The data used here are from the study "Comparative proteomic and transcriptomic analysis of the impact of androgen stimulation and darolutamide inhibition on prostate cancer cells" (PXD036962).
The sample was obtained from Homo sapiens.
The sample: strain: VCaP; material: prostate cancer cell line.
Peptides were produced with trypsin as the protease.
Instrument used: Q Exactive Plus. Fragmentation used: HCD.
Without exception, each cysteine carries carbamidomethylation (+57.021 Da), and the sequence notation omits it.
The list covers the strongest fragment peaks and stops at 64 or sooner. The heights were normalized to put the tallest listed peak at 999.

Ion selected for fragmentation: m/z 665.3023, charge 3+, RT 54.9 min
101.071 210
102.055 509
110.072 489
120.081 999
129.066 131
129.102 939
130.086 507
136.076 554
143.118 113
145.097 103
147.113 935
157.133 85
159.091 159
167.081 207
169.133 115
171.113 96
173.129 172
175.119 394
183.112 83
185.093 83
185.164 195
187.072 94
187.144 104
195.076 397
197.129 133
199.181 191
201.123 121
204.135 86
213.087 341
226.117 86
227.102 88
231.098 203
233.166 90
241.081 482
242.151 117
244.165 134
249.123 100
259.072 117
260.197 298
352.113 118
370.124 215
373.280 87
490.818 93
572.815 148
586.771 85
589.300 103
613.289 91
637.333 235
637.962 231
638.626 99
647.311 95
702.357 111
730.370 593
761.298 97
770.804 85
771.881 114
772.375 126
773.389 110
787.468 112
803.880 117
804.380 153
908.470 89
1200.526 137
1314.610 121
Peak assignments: [(147.11, "y(1)"), (260.20, "y(2)"), (373.28, "y(3)"), (187.14, "y(3)++"), (787.47, "y(6)"), (572.82, "y(9)++"), (637.33, "y(10)++"), (730.37, "y(12)++"), (803.88, "y(13)++"), (129.10, "y(1)-H2O"), (130.09, "y(1)-NH3"), (771.88, "y(13)-CH4SO++"), (241.08, "b(2)-H2O"), (370.12, "b(3)-H2O"), (102.06, "a(1)"), (231.10, "a(2)"), (804.38, "y(13)++ isotope")]
Hits:
1. EEEM[Oxidation]GEEEEVEREIIK, probability 99%
PTMs: oxidation on M4 | Molecular formula: C81H132N20O36S | Theoretical neutral mass: 1992.8834 Da | Precursor error: +0.8 ppm | Matched intensity: 42% | Cleavages seen: 8 of 15 | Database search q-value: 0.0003 | Measured neutral mass: 1992.885 Da | Order not shown by the fragments: G5-E6, E8-V10, E11-E13